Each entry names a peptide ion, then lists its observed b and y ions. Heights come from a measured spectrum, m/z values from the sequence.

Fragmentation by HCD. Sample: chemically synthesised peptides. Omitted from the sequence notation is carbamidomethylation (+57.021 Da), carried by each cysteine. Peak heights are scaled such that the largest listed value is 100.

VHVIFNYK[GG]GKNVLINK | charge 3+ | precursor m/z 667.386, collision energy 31
147.113 19 y(1)
237.135 100 b(2)
261.156 47 y(2)
336.203 51 b(3)
374.240 13 y(3)
449.287 7 b(4)
487.324 7 y(4)
564.348 5 y(9)^2+
596.355 5 b(5)
645.880 8 y(10)^2+
700.435 7 y(6)
702.902 9 y(11)^2+
707.883 6 b(11)^2+
710.398 5 b(6)
757.417 8 b(12)^2+
776.436 30 y(12)^2+
813.959 5 b(13)^2+
832.978 41 y(13)^2+
882.512 70 y(14)^2+
885.552 19 y(8)
1127.690 4 y(9)
1404.796 5 y(11)

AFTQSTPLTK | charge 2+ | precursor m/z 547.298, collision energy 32
147.113 14 y(1)
219.113 59 b(2)
248.160 27 y(2)
320.160 14 b(3)
361.245 4 y(3)
387.721 6 y(7)^2+
438.245 19 y(8)^2+
458.297 81 y(4)
511.779 2 y(9)^2+
535.251 1 b(5)
559.345 22 y(5)
646.377 100 y(6)
774.436 34 y(7)
875.483 75 y(8)
1022.552 1 y(9)

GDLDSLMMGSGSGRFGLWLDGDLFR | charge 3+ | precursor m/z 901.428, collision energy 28
175.119 8 y(1)
286.140 10 b(3)
401.167 9 b(4)
435.271 17 y(3)
488.199 9 b(5)
601.283 11 b(6)
607.320 32 y(5)
722.347 10 y(6)
732.323 6 b(7)
776.407 5 y(13)^2+
819.923 5 y(14)^2+
835.431 11 y(7)
848.434 26 y(15)^2+
891.950 15 y(16)^2+
920.460 100 y(17)^2+
985.981 79 y(18)^2+
1021.510 14 y(8)
1051.501 87 y(19)^2+
1108.043 18 y(20)^2+
1151.559 25 y(21)^2+
1209.073 31 y(22)^2+

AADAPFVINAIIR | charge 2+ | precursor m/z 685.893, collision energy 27
143.081 11 b(2)
175.119 4 y(1)
258.108 62 b(3)
288.203 4 y(2)
329.146 25 b(4)
401.287 3 y(3)
426.198 4 b(5)
472.324 3 y(4)
521.824 91 y(9)^2+
557.343 11 y(10)^2+
573.267 2 b(6)
586.367 17 y(5)
672.335 4 b(7)
699.451 31 y(6)
798.520 21 y(7)
945.588 16 y(8)
1042.641 100 y(9)
1113.678 4 y(10)
1228.705 5 y(11)

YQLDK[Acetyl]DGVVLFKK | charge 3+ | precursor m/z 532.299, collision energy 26
147.113 2 y(1)
275.208 4 y(2)
292.129 27 b(2)
317.718 5 y(5)^2+
395.763 6 y(7)^2+
403.190 1 b(6)^2+
405.213 2 b(3)
422.276 7 y(3)
431.701 4 b(7)^2+
535.360 13 y(4)
538.329 10 y(9)^2+
595.843 16 y(10)^2+
634.429 23 y(5)
652.385 100 y(11)^2+
716.414 11 y(12)^2+
790.519 2 y(7)
862.394 8 b(7)
961.463 5 b(8)

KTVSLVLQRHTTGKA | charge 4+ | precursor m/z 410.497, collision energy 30
218.150 6 y(2)
230.150 1 b(2)
239.137 2 y(5)^2+
275.171 8 y(3)
329.218 3 b(3)
337.861 11 y(9)^3+
370.884 9 y(10)^3+
376.219 9 y(4)
385.717 5 y(7)^2+
388.240 1 b(10)^3+
408.579 2 y(11)^3+
416.250 14 b(4)
437.589 5 y(12)^3+
449.746 33 y(8)^2+
470.612 7 y(13)^3+
477.267 6 y(5)
504.295 8 y(14)^3+
506.288 100 y(9)^2+
513.327 3 b(9)^2+
517.311 3 b(14)^3+
529.334 33 b(5)
555.823 29 y(10)^2+
581.856 2 b(10)^2+
612.365 10 y(11)^2+
614.326 2 y(6)
628.403 7 b(6)
655.881 43 y(12)^2+
705.415 2 y(13)^2+
711.415 2 b(13)^2+
770.427 2 y(7)
898.485 2 y(8)

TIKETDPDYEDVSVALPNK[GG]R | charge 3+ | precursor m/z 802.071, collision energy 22
175.119 3 y(1)
215.139 6 b(2)
314.680 11 y(4)^2+
371.222 5 y(5)^2+
406.741 6 y(6)^2+
456.275 4 y(7)^2+
499.791 9 y(8)^2+
549.325 6 y(9)^2+
573.324 5 b(5)
628.353 100 y(4)
654.286 14 b(11)^2+
688.351 19 b(6)
703.820 22 b(12)^2+
741.437 43 y(5)
747.336 21 b(13)^2+
796.870 18 b(14)^2+
812.474 63 y(6)
832.388 49 b(15)^2+
858.931 13 y(14)^2+
888.931 33 b(16)^2+
900.431 5 b(8)
911.542 14 y(7)
998.574 28 y(8)
1031.490 8 y(17)^2+
1095.537 8 y(18)^2+
1115.547 4 b(19)^2+
1192.537 4 b(10)
1307.564 11 b(11)
1406.632 6 b(12)

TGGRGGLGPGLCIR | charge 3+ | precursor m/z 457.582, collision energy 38
159.076 3 b(2)
175.119 19 y(1)
288.203 7 y(2)
358.200 19 y(6)^2+
372.199 4 b(4)
429.220 2 b(5)
448.234 33 y(3)
486.242 13 b(6)
561.318 21 y(4)
599.326 10 b(7)
606.835 6 y(12)^2+
618.339 100 y(5)
635.346 19 y(13)^2+
656.347 47 b(8)
715.392 21 y(6)
772.413 10 y(7)
810.422 7 b(10)
999.540 2 y(10)

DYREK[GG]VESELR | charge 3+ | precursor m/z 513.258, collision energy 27
175.119 7 y(1)
252.642 1 y(4)^2+
279.098 4 b(2)
288.203 18 y(2)
317.164 2 y(5)^2+
366.698 5 y(6)^2+
403.693 32 b(5)^2+
417.246 9 y(3)
435.199 8 b(3)
453.227 33 b(6)^2+
487.767 6 y(7)^2+
504.278 75 y(4)
517.749 15 b(7)^2+
561.265 2 b(8)^2+
564.241 9 b(4)
625.786 2 b(9)^2+
630.339 32 y(9)^2+
633.320 100 y(5)
711.870 2 y(10)^2+
732.389 26 y(6)
806.379 14 b(5)
905.448 5 b(6)

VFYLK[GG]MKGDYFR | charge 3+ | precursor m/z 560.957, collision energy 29
175.119 3 y(1)
247.144 13 b(2)
410.207 2 b(3)
458.721 1 y(7)^2+
485.251 8 y(3)
523.292 1 b(4)
579.790 24 y(8)^2+
600.278 1 y(4)
636.332 33 y(9)^2+
657.299 14 y(5)
717.864 100 y(10)^2+
785.394 8 y(6)
791.398 45 y(11)^2+
916.435 12 y(7)
1158.572 4 y(8)
1271.656 1 y(9)